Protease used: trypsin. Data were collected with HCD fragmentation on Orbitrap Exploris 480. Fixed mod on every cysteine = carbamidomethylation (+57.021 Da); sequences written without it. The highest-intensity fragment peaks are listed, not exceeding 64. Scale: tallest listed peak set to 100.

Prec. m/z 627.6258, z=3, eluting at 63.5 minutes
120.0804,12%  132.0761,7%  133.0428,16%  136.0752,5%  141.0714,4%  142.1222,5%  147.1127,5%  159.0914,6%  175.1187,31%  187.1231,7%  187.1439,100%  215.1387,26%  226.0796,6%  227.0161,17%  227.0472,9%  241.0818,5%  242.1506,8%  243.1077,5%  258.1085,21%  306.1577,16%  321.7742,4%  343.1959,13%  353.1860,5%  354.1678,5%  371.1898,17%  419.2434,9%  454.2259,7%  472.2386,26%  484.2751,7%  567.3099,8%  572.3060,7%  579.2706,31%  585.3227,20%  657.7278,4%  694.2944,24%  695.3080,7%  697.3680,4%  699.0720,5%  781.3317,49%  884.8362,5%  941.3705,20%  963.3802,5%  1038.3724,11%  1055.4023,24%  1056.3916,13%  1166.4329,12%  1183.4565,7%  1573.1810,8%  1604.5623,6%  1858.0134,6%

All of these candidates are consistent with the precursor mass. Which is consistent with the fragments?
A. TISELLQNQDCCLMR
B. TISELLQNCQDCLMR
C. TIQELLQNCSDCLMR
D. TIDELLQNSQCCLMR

Answer: C
Count of matched b and y ions: 5 for A, 6 for B, 13 for C and 5 for D.

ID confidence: very strong
Peak annotations:
133.04 → C(cam) immonium
175.12 → y1
187.14 → a2
215.14 → b2
242.15 → internal-IQ
243.11 → internal-QN
258.11 → internal-QE
306.16 → y2
343.20 → b3
371.19 → internal-IQE
419.24 → y3
454.23 → b4-H2O
472.24 → b4
484.28 → internal-IQEL
567.31 → b5-H2O
579.27 → y4
585.32 → b5
694.29 → y5
781.33 → y6
941.37 → y7
1038.37 → y8-NH3
1055.40 → y8
1166.43 → y9-NH3
1183.46 → y9